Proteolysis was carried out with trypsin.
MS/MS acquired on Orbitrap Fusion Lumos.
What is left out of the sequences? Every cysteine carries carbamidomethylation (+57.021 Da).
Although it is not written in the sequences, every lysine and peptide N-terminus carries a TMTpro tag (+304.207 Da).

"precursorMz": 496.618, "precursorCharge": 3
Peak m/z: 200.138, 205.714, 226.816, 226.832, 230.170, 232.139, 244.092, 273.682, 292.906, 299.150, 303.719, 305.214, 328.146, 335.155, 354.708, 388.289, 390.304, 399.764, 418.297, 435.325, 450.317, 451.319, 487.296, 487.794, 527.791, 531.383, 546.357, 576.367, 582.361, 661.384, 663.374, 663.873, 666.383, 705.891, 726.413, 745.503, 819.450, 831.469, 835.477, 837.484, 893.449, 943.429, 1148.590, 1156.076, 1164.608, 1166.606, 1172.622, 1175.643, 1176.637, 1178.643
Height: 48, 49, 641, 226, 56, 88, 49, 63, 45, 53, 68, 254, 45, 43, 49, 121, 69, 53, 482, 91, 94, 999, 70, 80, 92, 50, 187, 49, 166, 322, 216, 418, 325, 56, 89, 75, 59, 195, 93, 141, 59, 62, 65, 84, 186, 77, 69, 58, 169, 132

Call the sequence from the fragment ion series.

Precursor at m/z 496.618 and 3+, hence neutral mass 1486.832 Da.

The y-ion series, read from the C-terminus, with a start of 19.018 (water plus a proton):
y1 451.319: +432.301 = K(+304.21)
y2 582.361: +131.042 = M
y4 726.413: +144.052 = possibly G + S
Delta (MH+ - last y): 761.43 = a gap (residues unknown)

b ions: N-terminus first, starting mass one proton (1.007):
b1 418.297: +417.290 = L/I with the terminal +304.21
b2 546.357: +128.060 = Q
b3 661.384: +115.027 = D
b5 819.450: +158.066 = possibly A + S, or G + T
Beyond the last b ion, up to the whole peptide (MH+, less water): 650.38 = a gap (residues unknown)

Between the cleavages of b 661.384 and y 726.413, by the precursor mass: 101.05 = T
Between the cleavages of b 819.450 and y 726.413, by the precursor mass: 57.02 = G
Between the cleavages of b 819.450 and y 582.361, by the precursor mass: 87.04 = S

Sequence matched: LQDTGSMK (theoretical mass 1486.831 Da). These steps cannot tell L from I.

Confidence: almost certain
Ion assignments:
  305.21 whole tag
  354.71 y4-H2O++
  390.30 a1+
  418.30 b1+
  451.32 y1+
  546.36 b2+
  582.36 y2+
  661.38 b3+
  726.41 y4+
  819.45 b5+